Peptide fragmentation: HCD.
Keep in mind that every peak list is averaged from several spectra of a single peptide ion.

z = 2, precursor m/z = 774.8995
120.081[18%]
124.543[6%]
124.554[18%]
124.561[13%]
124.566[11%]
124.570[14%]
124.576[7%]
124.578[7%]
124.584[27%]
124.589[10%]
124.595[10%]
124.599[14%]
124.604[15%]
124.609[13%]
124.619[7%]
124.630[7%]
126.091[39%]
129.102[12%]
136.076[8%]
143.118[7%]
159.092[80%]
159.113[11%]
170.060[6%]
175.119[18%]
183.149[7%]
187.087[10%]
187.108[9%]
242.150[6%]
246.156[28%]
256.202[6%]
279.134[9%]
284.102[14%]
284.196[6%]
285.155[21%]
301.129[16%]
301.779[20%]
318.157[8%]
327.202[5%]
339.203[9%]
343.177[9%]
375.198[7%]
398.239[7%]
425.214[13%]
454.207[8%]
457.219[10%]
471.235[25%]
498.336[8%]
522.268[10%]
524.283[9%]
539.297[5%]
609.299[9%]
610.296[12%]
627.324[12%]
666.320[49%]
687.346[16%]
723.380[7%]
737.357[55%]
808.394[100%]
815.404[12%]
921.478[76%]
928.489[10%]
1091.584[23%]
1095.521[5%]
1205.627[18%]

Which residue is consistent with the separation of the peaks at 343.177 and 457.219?
The distance between the peaks is 114.042, which fits the residue mass of asparagine (N), 114.043.

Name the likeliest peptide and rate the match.
GVWNK(+43.01)LAAGSFEAR - 98%

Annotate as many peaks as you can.
120.081 -> immonium F, 129.102 -> a2+, 159.092 -> immonium W, 175.119 -> y1+, 246.156 -> y2+, 301.129 -> int. WN, 343.177 -> b3+, 375.198 -> y3+, 457.219 -> b4+, 522.268 -> y4+, 609.299 -> y5+, 666.320 -> y6+, 737.357 -> y7+, 808.394 -> y8+, 921.478 -> y9+